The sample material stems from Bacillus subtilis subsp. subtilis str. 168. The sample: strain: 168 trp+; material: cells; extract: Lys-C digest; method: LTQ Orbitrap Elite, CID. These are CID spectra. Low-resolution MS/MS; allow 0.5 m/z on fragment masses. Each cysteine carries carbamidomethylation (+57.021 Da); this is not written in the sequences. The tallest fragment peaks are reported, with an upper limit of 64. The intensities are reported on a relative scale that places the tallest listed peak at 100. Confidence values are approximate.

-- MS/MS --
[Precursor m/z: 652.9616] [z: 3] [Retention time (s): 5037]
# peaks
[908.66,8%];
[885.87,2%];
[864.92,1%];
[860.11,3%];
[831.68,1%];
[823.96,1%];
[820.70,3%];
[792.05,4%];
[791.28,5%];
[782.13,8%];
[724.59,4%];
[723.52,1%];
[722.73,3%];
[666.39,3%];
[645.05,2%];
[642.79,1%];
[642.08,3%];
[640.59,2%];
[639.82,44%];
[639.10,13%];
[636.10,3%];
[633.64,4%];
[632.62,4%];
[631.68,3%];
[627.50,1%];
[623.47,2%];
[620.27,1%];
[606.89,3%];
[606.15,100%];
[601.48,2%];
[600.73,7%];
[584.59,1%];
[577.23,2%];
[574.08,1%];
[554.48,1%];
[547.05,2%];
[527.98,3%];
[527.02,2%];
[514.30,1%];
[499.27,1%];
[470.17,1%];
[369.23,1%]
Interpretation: [Carbamyl]-DAFHIYDRDEQETFK
Estimated confidence: 25%
Other possibilities: something else (75%)
Marked peaks:
  782.13 b12++ or y12-H2O++